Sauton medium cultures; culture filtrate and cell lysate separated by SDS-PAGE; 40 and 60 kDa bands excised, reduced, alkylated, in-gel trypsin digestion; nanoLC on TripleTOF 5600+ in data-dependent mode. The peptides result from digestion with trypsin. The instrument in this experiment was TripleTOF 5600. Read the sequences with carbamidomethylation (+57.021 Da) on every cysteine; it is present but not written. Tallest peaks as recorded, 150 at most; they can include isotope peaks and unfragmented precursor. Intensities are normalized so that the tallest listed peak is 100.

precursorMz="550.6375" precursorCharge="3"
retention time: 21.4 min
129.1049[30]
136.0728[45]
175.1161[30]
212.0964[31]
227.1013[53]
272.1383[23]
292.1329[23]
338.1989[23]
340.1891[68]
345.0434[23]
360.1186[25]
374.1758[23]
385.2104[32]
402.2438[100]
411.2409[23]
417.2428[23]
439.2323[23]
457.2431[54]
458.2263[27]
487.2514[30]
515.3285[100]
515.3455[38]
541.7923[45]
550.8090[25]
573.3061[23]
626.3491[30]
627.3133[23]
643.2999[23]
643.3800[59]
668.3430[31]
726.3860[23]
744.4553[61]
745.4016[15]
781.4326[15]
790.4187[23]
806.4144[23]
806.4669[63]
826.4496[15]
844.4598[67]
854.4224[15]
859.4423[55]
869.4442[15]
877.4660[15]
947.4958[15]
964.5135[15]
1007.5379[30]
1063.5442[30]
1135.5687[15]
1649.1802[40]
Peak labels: 136.0728 is imm(Y); 175.1161 is y1; 272.1383 is y2-NH3; 385.2104 is y3-NH3; 402.2438 is y3; 487.2514 is int(FPEL); 515.3285 is y4; 573.3061 is b5; 626.3491 is y5-NH3; 643.3800 is y5; 781.4326 is y13-NH3^2; 806.4669 is y6; 826.4496 is b8-H2O; 844.4598 is b8; 947.4958 is y8-NH3; 964.5135 is y8; 1007.5379 is b9; 1135.5687 is b10
Shortlist:
1. AKFPELSAYQIINR, very high, 99%
Theoretical neutral mass: 1648.8937 Da; Share of listed intensity explained: 43%; Bonds covered: 7 of 13; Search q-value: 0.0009; Neutral mass: 1648.891 Da